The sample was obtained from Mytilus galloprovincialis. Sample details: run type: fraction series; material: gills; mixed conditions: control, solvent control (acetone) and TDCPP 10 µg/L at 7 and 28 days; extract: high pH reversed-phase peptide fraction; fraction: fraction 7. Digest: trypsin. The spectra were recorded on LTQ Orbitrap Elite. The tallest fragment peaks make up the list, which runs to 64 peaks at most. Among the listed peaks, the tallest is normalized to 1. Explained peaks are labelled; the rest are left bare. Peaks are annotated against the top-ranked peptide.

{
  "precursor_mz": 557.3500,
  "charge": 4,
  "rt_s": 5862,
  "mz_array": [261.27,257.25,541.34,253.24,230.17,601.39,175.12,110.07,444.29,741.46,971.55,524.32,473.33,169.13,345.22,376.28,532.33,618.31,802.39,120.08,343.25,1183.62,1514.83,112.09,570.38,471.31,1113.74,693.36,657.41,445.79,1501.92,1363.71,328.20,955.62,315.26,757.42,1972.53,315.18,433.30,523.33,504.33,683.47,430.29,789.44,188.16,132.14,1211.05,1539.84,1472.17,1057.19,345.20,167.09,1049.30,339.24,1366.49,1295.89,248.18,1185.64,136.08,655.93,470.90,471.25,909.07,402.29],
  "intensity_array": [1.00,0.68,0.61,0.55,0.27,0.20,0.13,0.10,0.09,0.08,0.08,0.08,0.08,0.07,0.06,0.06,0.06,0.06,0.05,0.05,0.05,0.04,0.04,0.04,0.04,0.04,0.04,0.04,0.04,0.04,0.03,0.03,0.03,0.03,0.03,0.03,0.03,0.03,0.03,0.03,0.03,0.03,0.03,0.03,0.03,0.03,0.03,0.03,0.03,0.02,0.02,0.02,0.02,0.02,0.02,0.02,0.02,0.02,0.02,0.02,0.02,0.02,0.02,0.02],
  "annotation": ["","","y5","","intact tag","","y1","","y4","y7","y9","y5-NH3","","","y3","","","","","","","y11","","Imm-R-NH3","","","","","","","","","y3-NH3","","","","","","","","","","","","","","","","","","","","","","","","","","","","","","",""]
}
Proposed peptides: {"(tmt)-K(tmt)K(tmt)VPDTESIPVGLR": 0.99}
Modified residues: a TMT 6/10/11-plex tag on the N-terminus, a TMT 6/10/11-plex tag on K1 and a TMT 6/10/11-plex tag on K2
Molecular formula: C92[13C]12H179N22[15N]3O27
Calculated mass: 2225.3716 Da
Error: -0.3 ppm
Measured neutral mass: 2225.371 Da
Order not shown by the fragments: K1-V3, P4-D5, T6-E7, S8-I9, G12-L13